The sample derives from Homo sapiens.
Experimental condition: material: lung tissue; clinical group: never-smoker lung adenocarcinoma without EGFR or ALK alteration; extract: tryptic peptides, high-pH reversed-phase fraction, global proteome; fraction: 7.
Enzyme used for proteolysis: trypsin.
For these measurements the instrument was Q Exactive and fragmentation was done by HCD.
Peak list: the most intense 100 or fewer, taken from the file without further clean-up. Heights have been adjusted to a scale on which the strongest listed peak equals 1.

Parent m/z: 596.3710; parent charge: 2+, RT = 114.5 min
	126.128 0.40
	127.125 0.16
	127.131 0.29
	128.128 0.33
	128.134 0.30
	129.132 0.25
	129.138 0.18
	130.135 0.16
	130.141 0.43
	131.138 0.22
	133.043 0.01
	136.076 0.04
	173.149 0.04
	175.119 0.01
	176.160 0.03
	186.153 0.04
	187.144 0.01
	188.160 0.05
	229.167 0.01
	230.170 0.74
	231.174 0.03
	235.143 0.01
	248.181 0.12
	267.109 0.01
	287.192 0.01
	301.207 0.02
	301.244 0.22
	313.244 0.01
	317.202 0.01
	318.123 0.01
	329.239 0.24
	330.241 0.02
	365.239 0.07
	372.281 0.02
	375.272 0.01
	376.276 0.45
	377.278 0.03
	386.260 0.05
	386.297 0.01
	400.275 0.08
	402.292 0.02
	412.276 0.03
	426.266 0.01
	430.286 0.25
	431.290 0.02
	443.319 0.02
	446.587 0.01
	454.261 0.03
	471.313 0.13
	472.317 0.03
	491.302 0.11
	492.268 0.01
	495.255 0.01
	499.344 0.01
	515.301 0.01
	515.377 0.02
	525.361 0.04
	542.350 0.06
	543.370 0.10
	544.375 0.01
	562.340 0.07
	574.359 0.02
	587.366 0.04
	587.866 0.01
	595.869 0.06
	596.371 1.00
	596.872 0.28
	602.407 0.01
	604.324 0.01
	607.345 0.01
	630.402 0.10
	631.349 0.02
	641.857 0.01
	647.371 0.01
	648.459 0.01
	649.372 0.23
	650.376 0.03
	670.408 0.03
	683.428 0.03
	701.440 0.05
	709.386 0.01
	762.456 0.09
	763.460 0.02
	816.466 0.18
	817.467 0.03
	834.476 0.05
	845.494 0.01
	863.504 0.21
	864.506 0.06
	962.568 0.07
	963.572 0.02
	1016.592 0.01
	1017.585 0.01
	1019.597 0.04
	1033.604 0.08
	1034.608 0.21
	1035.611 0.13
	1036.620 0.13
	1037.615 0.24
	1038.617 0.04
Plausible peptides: {"(+229.16)-VTISADK(+229.16)": "99%"}
Molecular formula: C47[13C]8H96N10[15N]2O16
Calculated monoisotopic mass: 1190.7276 Da
Precursor error: -0.2 ppm
Matched intensity: 77%
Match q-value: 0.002
Neutral mass: 1190.727 Da
Termini: one end was not made by the enzyme
Marked peaks:
| m/z | ion |
|---|---|
| 126.128 | reporter ion |
| 127.125 | reporter ion |
| 127.131 | reporter ion |
| 128.128 | reporter ion |
| 128.134 | reporter ion |
| 129.132 | reporter ion |
| 129.138 | reporter ion |
| 130.135 | reporter ion |
| 130.141 | reporter ion |
| 131.138 | reporter ion |
| 230.170 | tag ion |
| 231.174 | tag ion 13C |
| 301.244 | a1 |
| 329.239 | b1 |
| 330.241 | b1 13C |
| 376.276 | y1 |
| 377.278 | y1 13C |
| 402.292 | a2 |
| 412.276 | b2-18 |
| 430.286 | b2 |
| 431.290 | b2 13C |
| 491.302 | y2 |
| 515.377 | a3 |
| 525.361 | b3-18 |
| 543.370 | b3 |
| 544.375 | b3 13C |
| 562.340 | y3 |
| 587.366 | precursor-18^2+ |
| 587.866 | precursor-18^2+ 13C |
| 596.371 | precursor^2+ |
| 596.872 | precursor^2+ 13C |
| 602.407 | a4 |
| 630.402 | b4 |
| 649.372 | y4 |
| 650.376 | y4 13C |
| 683.428 | b5-18 |
| 701.440 | b5 |
| 762.456 | y5 |
| 763.460 | y5 13C |
| 816.466 | b6 |
| 817.467 | b6 13C |
| 845.494 | y6-18 |
| 863.504 | y6 |
| 864.506 | y6 13C |